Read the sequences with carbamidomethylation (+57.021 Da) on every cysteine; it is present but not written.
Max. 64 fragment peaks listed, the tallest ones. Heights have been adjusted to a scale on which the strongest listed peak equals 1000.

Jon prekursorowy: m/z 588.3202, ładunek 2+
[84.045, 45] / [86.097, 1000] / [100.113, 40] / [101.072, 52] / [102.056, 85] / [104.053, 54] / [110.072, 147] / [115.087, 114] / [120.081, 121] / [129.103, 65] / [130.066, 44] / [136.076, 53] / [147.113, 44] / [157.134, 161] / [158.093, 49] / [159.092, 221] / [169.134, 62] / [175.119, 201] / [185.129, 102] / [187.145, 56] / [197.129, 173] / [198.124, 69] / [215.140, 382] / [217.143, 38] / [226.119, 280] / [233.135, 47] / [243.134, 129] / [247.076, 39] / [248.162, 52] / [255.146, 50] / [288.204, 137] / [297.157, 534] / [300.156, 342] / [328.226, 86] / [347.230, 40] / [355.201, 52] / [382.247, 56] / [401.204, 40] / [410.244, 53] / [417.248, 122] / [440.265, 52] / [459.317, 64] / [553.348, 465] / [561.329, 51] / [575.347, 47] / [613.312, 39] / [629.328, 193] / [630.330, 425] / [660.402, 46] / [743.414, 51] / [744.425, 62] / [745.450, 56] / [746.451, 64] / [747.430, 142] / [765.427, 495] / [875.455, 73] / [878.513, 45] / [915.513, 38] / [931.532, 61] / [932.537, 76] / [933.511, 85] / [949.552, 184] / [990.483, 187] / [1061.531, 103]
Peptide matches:
1. EIWSVDVVTK	0.99
PTMs: none | Molecular formula: C54H86N12O17 | Calculated mass: 1174.6234 Da | Precursor mass error: +2.1 ppm | Explained intensity: 28% | Bond coverage: 7 of 9 | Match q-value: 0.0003 | Protein: Peptidase propeptide and YPEB domain protein (SRIMR7_08755, A0ABY3YWB7) | Protein positions: 128-137 | Taxon: Streptomyces rimosus | Neutral mass: 1174.626 Da | Order not fixed by the main ion series: E1-I2, D6-V7
Assigned peaks:
[84.045, 45] immonium E-18 / [86.097, 1000] immonium L/I / [100.113, 40] n/a / [101.072, 52] n/a / [102.056, 85] a1 / [104.053, 54] n/a / [110.072, 147] n/a / [115.087, 114] n/a / [120.081, 121] n/a / [129.103, 65] y1-18 / [130.066, 44] n/a / [136.076, 53] n/a / [147.113, 44] y1 / [157.134, 161] n/a / [158.093, 49] n/a / [159.092, 221] immonium W / [169.134, 62] n/a / [175.119, 201] n/a / [185.129, 102] n/a / [187.145, 56] n/a / [197.129, 173] n/a / [198.124, 69] n/a / [215.140, 382] a2 / [217.143, 38] n/a / [226.119, 280] n/a / [233.135, 47] n/a / [243.134, 129] b2 / [247.076, 39] n/a / [248.162, 52] y2 / [255.146, 50] n/a / [288.204, 137] n/a / [297.157, 534] n/a / [300.156, 342] n/a / [328.226, 86] n/a / [347.230, 40] y3 / [355.201, 52] n/a / [382.247, 56] n/a / [401.204, 40] internal SVDV / [410.244, 53] n/a / [417.248, 122] n/a / [440.265, 52] n/a / [459.317, 64] n/a / [553.348, 465] n/a / [561.329, 51] y5 / [575.347, 47] n/a / [613.312, 39] n/a / [629.328, 193] n/a / [630.330, 425] n/a / [660.402, 46] y6 / [743.414, 51] n/a / [744.425, 62] n/a / [745.450, 56] n/a / [746.451, 64] n/a / [747.430, 142] y7 / [765.427, 495] n/a / [875.455, 73] n/a / [878.513, 45] n/a / [915.513, 38] n/a / [931.532, 61] n/a / [932.537, 76] n/a / [933.511, 85] y8 / [949.552, 184] n/a / [990.483, 187] n/a / [1061.531, 103] n/a

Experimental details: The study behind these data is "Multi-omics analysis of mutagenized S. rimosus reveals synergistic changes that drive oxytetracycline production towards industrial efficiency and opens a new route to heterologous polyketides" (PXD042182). The specimen is from Streptomyces rimosus subsp. rimosus. Conditions of this sample: material: cells. Digested with trypsin. Analysis was carried out on Q Exactive HF. Fragments with a clear isotope pattern were recalculated as singly charged ions.